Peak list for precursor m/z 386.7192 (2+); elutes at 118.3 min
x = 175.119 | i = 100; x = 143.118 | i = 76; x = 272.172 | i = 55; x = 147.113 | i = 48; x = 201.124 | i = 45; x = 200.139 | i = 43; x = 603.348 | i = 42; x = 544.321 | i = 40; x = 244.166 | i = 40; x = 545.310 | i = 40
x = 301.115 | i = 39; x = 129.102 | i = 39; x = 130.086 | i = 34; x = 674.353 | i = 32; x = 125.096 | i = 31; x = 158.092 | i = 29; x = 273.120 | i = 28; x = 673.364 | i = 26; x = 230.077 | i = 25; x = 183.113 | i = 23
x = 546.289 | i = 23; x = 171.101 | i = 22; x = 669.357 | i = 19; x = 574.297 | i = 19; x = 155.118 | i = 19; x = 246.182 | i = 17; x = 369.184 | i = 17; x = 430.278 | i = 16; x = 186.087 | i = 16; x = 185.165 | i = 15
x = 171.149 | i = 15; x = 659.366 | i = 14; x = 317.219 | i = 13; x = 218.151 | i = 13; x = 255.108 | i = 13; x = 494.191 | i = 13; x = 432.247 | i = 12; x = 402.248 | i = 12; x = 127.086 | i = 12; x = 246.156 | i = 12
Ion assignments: 175.119 [y1 +R] | 246.156 [y2 +A] | 430.278 [y4 +AI] | 544.321 [y5 +N] | 673.364 [y6 +E] | 158.092 [y1-NH3] | 201.124 [a2]
Hits:
- VENAIAR (prob. 99%)
PTMs: none
Calculated mass: 771.4239 Da
Bonds covered: 5 of 6
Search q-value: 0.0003
Protein's organism: Mycobacterium tuberculosis
Observed mass: 771.424 Da
Residues the ladder does not order: A4-I5

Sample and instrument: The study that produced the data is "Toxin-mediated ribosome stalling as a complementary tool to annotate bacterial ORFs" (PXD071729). The origin of the sample is Mycobacterium tuberculosis H37Rv. Enzymatic digestion was performed using trypsin. The mass spectrometer was Orbitrap Eclipse.